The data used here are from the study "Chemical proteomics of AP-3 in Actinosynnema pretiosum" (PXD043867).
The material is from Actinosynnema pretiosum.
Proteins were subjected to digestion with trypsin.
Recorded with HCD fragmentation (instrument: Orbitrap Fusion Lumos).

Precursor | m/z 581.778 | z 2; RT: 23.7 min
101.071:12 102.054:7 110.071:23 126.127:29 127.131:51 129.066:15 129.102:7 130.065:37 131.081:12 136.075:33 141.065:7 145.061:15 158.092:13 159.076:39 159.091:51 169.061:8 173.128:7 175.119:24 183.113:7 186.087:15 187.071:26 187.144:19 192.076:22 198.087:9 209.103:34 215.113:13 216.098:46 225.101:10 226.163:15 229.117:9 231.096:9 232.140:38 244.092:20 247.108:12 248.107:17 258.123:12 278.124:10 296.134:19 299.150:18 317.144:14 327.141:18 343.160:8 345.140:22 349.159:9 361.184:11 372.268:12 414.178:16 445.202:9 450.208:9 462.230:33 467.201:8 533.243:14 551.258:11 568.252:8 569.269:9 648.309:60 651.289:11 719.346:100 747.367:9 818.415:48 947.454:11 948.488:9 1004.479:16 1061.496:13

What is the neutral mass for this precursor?
1161.541 Da, calculated as (m/z − 1.00728) × 2.

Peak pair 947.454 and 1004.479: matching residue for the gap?
Observed 57.025, residue mass 57.021, matched to glycine (G).

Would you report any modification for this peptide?
None.

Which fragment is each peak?
175.119 y1, 232.140 y2, 361.184 y3, 462.230 y4, 648.309 y5, 719.346 y6, 818.415 y7, 947.454 y8, 1004.479 y9, 1061.496 y10, 159.076 b2, 216.098 b3, 345.140 b4, 158.092 y1-NH3, 215.113 y2-NH3, 445.202 y4-NH3, 141.065 b2-H2O, 198.087 b3-H2O, 131.081 a2, 317.144 a4, 169.061 int GE-H2O, 187.071 int GE, 229.117 int EV, 231.096 int TE, 244.092 int GGE, 258.123 int AW, 343.160 int GGEV, 102.054 Imm-E, 159.091 Imm-W

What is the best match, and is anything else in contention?
TGGEVAWTEGR (firm, 99%)

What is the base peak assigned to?
That peak, m/z 719.346, is y6: the last 6 residues (AWTEGR), charge 1+.

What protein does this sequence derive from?
Acetyl-coenzyme A synthetase (acs, A0AA45L1I1), residues 228 to 238.

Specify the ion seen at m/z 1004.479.
It is y9 at m/z 1004.479: the last 9 residues (GEVAWTEGR), charge 1+.

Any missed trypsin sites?
No missed sites.